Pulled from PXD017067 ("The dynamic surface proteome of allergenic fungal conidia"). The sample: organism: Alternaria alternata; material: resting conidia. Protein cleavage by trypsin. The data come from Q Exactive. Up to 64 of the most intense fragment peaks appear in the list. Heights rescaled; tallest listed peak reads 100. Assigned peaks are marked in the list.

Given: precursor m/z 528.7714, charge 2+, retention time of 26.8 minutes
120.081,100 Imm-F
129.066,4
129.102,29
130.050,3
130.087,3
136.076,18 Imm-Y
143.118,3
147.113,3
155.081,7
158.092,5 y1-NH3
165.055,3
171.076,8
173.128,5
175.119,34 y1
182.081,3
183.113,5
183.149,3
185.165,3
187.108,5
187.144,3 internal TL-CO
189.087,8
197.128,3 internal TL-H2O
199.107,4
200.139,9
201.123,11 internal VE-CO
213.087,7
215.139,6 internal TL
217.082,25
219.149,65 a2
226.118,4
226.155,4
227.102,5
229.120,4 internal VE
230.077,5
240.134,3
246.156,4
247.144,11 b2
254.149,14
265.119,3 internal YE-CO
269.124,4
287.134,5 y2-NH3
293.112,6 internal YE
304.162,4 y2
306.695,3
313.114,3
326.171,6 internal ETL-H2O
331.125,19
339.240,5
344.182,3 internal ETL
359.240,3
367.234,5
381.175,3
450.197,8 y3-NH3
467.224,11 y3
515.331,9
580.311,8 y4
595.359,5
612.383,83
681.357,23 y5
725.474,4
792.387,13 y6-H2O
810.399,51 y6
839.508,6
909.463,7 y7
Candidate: FVETLYER - 99%
Modifications: none; Chemical formula: C49H73N11O15; Monoisotopic mass: 1055.5288 Da; Matched intensity: 55%; Bonds covered: 7 of 7; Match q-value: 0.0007; Observed mass: 1055.528 Da; Order not shown by the fragments: none